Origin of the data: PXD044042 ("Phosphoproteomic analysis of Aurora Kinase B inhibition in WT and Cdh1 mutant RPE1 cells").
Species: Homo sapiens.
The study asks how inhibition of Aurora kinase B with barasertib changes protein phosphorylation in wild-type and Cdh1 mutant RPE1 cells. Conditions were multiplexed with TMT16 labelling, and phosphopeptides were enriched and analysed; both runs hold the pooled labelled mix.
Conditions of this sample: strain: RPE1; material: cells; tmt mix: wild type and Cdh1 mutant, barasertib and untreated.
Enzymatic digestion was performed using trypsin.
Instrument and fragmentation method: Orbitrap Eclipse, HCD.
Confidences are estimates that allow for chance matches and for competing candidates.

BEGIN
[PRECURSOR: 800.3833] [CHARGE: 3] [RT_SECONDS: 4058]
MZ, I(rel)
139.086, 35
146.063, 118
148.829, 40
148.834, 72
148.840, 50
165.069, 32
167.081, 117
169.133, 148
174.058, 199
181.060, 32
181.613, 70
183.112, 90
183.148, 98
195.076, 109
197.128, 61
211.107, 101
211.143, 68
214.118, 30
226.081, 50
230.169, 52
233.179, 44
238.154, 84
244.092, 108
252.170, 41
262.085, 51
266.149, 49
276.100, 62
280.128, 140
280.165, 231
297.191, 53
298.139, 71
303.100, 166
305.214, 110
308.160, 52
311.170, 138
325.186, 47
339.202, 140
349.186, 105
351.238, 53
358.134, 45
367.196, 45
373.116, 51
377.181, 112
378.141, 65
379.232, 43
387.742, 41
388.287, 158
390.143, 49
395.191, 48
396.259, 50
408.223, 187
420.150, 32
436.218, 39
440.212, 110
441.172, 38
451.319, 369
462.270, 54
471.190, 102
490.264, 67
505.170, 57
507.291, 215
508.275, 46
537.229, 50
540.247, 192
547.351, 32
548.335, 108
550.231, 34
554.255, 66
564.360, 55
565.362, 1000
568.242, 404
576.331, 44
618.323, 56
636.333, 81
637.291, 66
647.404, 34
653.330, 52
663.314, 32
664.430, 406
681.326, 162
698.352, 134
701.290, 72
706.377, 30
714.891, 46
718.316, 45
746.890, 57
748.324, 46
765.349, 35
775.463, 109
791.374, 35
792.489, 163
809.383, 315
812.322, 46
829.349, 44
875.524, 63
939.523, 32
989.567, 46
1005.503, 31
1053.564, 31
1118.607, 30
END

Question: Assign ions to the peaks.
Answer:
  451.319 y1
  565.362 y2
  664.430 y3
  792.489 y4
  939.523 y5
  1053.564 y6
  746.890 y10²⁺
  174.058 b1
  303.100 b2
  547.351 y2-H2O
  548.335 y2-NH3
  647.404 y3-NH3
  775.463 y4-NH3
  875.524 y5-CH4SO
  989.567 y6-CH4SO
  1118.607 y7-CH4SO
  714.891 y10-CH4SO²⁺
  471.190 b4-H3PO4
  568.242 b5-H3PO4
  681.326 b6-H3PO4
  809.383 b7-H3PO4
  1005.503 b9-H3PO4
  146.063 a1
  169.133 internal PV-CO
  183.148 internal PL-CO
  197.128 internal PV
  211.143 internal PL
  214.118 internal VN
  226.081 internal NE-H2O
  244.092 internal NE
  262.085 internal NM[+15.9949]
  276.100 internal M[+15.9949]Q
  311.170 internal PVN
  325.186 internal QPV
  339.202 internal PLQ
  358.134 internal NEN
  378.141 internal S[+79.9663]PL
  390.143 internal NM[+15.9949]Q
  440.212 internal PVNE
  505.170 internal NENM[+15.9949]
  554.255 internal PVNEN
  701.290 internal PVNENM[+15.9949]
  305.214 intact tag

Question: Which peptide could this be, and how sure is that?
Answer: [+42.0106]-MEVS[+79.9663]PLQPVNENM[+15.9949]QVNK[+304.2071]
Match probability: 0.99

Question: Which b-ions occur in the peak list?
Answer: b1 and b2.

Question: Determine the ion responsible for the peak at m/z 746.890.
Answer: What appears at m/z 746.890 is y10²⁺, namely the last 10 residues (PVNENMQVNK), charge 2+.

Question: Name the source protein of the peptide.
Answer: DNA topoisomerase 2-alpha (TOP2A, P11388), residues 1 to 17.